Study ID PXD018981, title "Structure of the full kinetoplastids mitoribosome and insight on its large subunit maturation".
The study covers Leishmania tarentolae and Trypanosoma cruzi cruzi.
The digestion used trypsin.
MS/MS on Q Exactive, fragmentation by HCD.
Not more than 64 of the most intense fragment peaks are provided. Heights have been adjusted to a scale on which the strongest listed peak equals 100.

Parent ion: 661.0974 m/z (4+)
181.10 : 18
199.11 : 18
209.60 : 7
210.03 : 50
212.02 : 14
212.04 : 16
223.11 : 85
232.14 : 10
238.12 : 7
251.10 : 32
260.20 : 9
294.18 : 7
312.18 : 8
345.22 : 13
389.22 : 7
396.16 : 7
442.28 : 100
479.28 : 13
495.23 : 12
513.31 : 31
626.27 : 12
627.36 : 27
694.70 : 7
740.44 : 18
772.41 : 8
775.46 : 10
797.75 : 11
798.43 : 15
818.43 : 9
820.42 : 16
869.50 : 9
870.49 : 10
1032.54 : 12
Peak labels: 232.14: y2; 345.22: y3; 442.28: y4; 513.31: y5; 627.36: y6; 740.44: y7; 1032.54: y9; 797.75: y20(3+); 251.10: b2; 223.11: a2; 181.10: int(PT-H2O); 199.11: int(PT)
Best hit: YSPTIHQVHRDFKYELNAPIGR - 90%
Elemental formula: C120H181N35O33
Calculated mass: 2640.3561 Da
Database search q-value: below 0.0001
From protein: Uncharacterized protein (LtaPh_3026500, A0A640KMQ3)
Location: 446-467
Protein's organism: Leishmania tarentolae
Precursor neutral mass: 2640.360 Da
Stretches of unproven order: Y1-S2, P3-K13, Y14-E15, G21-R22